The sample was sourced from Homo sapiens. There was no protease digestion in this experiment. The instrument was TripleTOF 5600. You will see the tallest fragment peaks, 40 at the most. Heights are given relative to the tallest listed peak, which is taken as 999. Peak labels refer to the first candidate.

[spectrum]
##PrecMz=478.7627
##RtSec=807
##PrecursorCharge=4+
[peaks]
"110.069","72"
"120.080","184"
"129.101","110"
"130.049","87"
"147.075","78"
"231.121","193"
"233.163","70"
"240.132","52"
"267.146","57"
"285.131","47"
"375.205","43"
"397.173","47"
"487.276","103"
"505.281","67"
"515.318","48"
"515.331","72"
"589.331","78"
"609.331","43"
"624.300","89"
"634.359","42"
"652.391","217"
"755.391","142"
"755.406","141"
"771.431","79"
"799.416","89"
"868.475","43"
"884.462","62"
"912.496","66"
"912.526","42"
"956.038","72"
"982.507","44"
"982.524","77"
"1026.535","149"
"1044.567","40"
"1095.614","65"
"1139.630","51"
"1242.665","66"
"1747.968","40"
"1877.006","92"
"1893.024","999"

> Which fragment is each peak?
{"110.069": "Imm-H", "120.080": "Imm-F", "130.049": "y1-NH3", "147.075": "y1", "240.132": "b2-H2O", "285.131": "int HF", "375.205": "int FIN", "397.173": "int CHR", "505.281": "b4-H2O", "515.331": "y4", "589.331": "b14+++", "652.391": "y5", "755.391": "y6", "799.416": "b6-H2O", "868.475": "y7", "912.496": "b7-H2O", "982.524": "y8", "1026.535": "b8-H2O", "1044.567": "b8", "1095.614": "y9", "1139.630": "b9-H2O", "1242.665": "y10", "1747.968": "b14-H2O"}

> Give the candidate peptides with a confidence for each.
EKKHFFINICHRVLQ [very high]